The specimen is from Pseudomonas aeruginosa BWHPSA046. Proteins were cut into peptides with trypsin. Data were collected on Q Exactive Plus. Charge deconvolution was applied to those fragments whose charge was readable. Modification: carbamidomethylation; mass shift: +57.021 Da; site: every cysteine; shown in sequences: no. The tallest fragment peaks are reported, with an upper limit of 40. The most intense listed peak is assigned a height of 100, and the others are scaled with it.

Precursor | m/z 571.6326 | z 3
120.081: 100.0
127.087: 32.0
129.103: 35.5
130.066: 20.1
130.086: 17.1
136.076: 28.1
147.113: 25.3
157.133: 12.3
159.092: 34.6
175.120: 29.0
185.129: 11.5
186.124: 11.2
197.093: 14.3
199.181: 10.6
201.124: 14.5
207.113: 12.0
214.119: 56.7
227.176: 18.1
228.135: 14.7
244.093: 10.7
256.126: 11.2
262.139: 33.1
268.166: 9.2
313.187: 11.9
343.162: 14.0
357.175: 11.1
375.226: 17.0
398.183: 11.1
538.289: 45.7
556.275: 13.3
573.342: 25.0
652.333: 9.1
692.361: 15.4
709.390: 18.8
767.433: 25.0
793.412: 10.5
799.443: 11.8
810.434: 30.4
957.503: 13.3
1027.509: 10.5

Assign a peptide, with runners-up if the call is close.
#1 VNVQDLSFTK(+43.01)YIDK (prob. 90%)

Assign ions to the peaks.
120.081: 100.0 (imm(F))
127.087: 32.0 (?)
129.103: 35.5 (y1-H2O)
130.066: 20.1 (?)
130.086: 17.1 (y1-NH3)
136.076: 28.1 (imm(Y))
147.113: 25.3 (y1)
157.133: 12.3 (?)
159.092: 34.6 (?)
175.120: 29.0 (?)
185.129: 11.5 (?)
186.124: 11.2 (a2)
197.093: 14.3 (b2-NH3)
199.181: 10.6 (?)
201.124: 14.5 (int(LS))
207.113: 12.0 (?)
214.119: 56.7 (b2)
227.176: 18.1 (?)
228.135: 14.7 (int(VQ))
244.093: 10.7 (int(QD))
256.126: 11.2 (?)
262.139: 33.1 (y2)
268.166: 9.2 (?)
313.187: 11.9 (b3)
343.162: 14.0 (int(VQD))
357.175: 11.1 (int(QDL))
375.226: 17.0 (y3)
398.183: 11.1 (?)
538.289: 45.7 (y4)
556.275: 13.3 (b5)
573.342: 25.0 (?)
652.333: 9.1 (b6-NH3)
692.361: 15.4 (y5-NH3)
709.390: 18.8 (y5)
767.433: 25.0 (?)
793.412: 10.5 (y6-NH3)
799.443: 11.8 (?)
810.434: 30.4 (y6)
957.503: 13.3 (y7)
1027.509: 10.5 (y8-NH3)